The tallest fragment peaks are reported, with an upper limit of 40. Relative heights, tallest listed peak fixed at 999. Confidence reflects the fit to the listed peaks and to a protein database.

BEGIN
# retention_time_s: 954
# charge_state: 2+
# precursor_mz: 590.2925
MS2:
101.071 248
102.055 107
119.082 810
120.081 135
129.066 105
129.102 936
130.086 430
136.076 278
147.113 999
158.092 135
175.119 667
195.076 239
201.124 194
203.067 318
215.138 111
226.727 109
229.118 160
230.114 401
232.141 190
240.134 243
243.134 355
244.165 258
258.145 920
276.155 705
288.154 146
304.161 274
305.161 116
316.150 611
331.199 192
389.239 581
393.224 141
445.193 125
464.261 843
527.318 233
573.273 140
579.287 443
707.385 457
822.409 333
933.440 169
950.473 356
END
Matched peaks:
175.119: y1 +R
393.224: y3 +AF
464.261: y4 +A
579.287: y5 +D
707.385: y6 +K
822.409: y7 +D
950.473: y8 +Q
230.114: b2 +TQ
158.092: y1-NH3
305.161: y2-NH3
933.440: y8-NH3
101.071: Imm-Q
120.081: Imm-F
ID: TQQDKDAAFR
Match probability: 0.99
Share of listed intensity explained: 31%; From protein: LP08340p (A9UNH0); Protein positions: 110-119; Organism: Drosophila melanogaster

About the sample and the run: Organism of origin: Drosophila melanogaster. The study asks how Drosophila Neuroligin 2 (DNlg2) controls F-actin assembly at the neuromuscular junction. Mass spectrometry was used to find DNlg2-interacting proteins. One experiment used GFP-Trap pull-down of EGFP-tagged DNlg2 against a GFP-only control. The other used GST pull-downs of the extracellular and intracellular DNlg2 fragments incubated with adult fly head lysate. Recorded for this sample: extract: affinity pull-down. The protease used was trypsin. Instrument: Q Exactive; fragmentation: HCD.